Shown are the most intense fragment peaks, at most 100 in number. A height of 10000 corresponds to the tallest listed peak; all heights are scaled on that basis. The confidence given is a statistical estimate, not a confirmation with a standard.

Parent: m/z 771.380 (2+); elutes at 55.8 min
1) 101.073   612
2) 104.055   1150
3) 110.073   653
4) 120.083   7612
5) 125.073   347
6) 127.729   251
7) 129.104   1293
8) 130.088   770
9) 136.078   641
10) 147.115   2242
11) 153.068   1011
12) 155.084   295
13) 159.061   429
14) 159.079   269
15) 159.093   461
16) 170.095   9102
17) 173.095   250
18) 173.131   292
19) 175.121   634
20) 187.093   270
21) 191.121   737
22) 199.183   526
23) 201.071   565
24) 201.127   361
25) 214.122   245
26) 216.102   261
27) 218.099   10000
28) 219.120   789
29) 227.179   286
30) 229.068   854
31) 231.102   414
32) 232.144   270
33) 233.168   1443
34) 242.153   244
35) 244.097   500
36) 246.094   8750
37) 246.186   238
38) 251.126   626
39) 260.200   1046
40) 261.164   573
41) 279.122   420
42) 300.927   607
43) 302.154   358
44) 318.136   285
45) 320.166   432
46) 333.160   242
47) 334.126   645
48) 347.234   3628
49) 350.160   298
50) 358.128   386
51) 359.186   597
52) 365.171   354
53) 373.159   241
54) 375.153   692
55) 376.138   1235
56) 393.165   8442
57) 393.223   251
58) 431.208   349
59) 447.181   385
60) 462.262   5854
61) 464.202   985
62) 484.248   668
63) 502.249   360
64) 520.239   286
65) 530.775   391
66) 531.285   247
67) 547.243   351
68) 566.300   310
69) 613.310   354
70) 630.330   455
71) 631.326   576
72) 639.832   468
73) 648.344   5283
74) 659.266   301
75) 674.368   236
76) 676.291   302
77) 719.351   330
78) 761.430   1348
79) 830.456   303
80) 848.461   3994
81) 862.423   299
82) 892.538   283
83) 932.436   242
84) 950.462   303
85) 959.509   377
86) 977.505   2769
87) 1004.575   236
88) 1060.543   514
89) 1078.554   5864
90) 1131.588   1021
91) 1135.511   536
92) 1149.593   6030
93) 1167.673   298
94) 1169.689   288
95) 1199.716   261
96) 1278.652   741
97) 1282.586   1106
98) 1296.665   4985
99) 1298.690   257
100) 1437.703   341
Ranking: {"NMFATESIWN[Deamidated]SIK": 0.99}
Modifications: deamidation on N10
Elemental formula: C69H104N16O22S
Calculated mass: 1540.7232 Da
Backbone bonds with an ion: 11 of 12
Labelled peaks: imm(M) 104.06; imm(F) 120.08; y1-H2O+ 129.10; y1-NH3+ 130.09; y1+ 147.12; internal AT-H2O 155.08; imm(W) 159.09; internal AT 173.10; internal SI-CO 173.13; internal SI 201.13; a2+ 218.10; b2-NH3+ 229.07; internal TE 231.10; b2+ 246.09; internal MF-CO 251.13; y2+ 260.20; internal MF 279.12; internal FAT-H2O 302.15; internal TES 318.14; internal FAT 320.17; y3+ 347.23; internal MFA 350.16; a3+ 365.17; b3-H2O+ 375.15; b3-NH3+ 376.14; b3+ 393.17; b4-NH3+ 447.18; y4+ 462.26; b4+ 464.20; y9-H2O++ 530.78; b5-H2O+ 547.24; y10-H2O++ 566.30; y5-H2O+ 630.33; y11-H2O++ 639.83; y5+ 648.34; b6-H2O+ 676.29; y6+ 761.43; y7-H2O+ 830.46; y7+ 848.46; y8+ 977.51; y9-H2O+ 1060.54; y9+ 1078.55; y10-H2O+ 1131.59; y10+ 1149.59; y11-H2O+ 1278.65; y11+ 1296.67

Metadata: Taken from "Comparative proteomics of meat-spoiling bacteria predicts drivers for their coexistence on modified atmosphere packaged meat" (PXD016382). Recorded for this sample: material: bacterial cells; medium: meat simulation medium; time: exponential growth phase. The proteins had been digested by trypsin. Measured on Q Exactive HF-X (HCD).